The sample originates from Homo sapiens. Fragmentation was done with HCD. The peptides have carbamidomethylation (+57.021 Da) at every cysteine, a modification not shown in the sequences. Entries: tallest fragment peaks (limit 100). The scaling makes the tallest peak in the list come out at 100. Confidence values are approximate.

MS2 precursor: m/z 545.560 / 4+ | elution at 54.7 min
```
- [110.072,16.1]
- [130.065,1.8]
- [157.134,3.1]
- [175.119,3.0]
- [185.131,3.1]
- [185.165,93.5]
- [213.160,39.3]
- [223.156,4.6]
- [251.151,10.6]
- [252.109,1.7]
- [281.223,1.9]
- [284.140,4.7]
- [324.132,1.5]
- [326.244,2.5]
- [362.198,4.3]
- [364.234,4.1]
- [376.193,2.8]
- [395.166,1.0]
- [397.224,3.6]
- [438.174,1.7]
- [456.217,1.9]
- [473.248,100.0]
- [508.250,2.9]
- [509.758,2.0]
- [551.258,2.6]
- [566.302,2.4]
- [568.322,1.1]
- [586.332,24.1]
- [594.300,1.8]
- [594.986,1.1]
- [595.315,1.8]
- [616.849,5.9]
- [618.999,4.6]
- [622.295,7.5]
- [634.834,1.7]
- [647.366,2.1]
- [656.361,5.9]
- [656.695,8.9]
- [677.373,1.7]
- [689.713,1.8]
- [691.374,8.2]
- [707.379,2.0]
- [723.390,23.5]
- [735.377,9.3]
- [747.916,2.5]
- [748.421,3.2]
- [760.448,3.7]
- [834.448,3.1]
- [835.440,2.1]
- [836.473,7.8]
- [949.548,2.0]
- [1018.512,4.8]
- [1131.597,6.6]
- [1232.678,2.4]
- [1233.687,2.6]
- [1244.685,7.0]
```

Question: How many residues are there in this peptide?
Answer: The peptide is 20 residues long.

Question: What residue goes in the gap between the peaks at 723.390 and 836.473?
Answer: The separation is 113.083, consistent with leucine or isoleucine (L/I) at residue mass 113.084.

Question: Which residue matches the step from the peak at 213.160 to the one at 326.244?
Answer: The observed gap, 113.084, agrees with the residue mass of leucine or isoleucine (L/I), 113.084.

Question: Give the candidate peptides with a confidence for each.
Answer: LVIAGEHNIPWLLHLPGSGR
Certainty: 0.99

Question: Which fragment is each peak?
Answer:
473.248	y5
185.165	a2
213.160	b2
586.332	y6
723.390	y7
110.072	imm(H)
251.151	int. LH
656.695	y18³⁺ iso1
836.473	y8
616.849	y11²⁺
656.361	y18³⁺
284.140	int. PW
223.156	int. LH-CO
362.198	y7²⁺
364.234	int. LLH
760.448	int. PWLLHL
397.224	int. IPW
834.448	b8
175.119	y1
376.193	y4
326.244	b3
647.366	int. PWLLH
456.217	y5-NH3
595.315	y16³⁺ iso1
438.174	int. GEHN
252.109	int. HN
324.132	int. GEH
594.986	y16³⁺
568.322	y10²⁺
395.166	int. AGEH

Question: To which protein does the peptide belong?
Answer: Gamma-glutamylaminecyclotransferase (GGACT, Q9BVM4), residues 42 to 61.